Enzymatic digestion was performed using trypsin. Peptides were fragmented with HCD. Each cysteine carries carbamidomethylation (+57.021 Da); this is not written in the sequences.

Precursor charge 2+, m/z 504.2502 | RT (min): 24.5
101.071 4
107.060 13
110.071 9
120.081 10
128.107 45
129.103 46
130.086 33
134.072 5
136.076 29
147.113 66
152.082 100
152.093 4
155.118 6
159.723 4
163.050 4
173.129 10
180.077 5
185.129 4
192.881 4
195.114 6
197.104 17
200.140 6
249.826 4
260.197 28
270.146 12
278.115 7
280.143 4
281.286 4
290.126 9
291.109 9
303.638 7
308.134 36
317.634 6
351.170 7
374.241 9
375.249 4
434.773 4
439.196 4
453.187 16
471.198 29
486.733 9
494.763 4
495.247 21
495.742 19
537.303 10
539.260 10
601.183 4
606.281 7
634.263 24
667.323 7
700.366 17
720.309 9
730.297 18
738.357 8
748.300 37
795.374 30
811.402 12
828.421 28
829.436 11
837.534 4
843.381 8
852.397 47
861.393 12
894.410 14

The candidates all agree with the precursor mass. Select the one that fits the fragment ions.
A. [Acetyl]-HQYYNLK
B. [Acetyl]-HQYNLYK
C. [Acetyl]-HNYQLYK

[Acetyl]-HQYYNLK, option A.

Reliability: confident
Fragment ions: a1 (152.08) | y1 (147.11) | y1-H2O (129.10) | b5 (748.30) | b2 (308.13) | y1-NH3 (130.09) | immonium Y (136.08) | b3 (471.20) | y6 (828.42) | y2 (260.20) | b4 (634.26) | p-H2O++ (495.25) | p-NH3++ (495.74) | b5-H2O (730.30) | y5 (700.37) | b3-H2O (453.19) | b6 (861.39) | y6-NH3 (811.40) | y4 (537.30) | y3 (374.24) | b2-NH3 (291.11) | a5 (720.31) | immonium H (110.07) | b2-H2O (290.13) | b6-H2O (843.38) | internal YN (278.12) | b4++ (317.63) | b1 (180.08) | immonium Q (101.07) | a2 (280.14)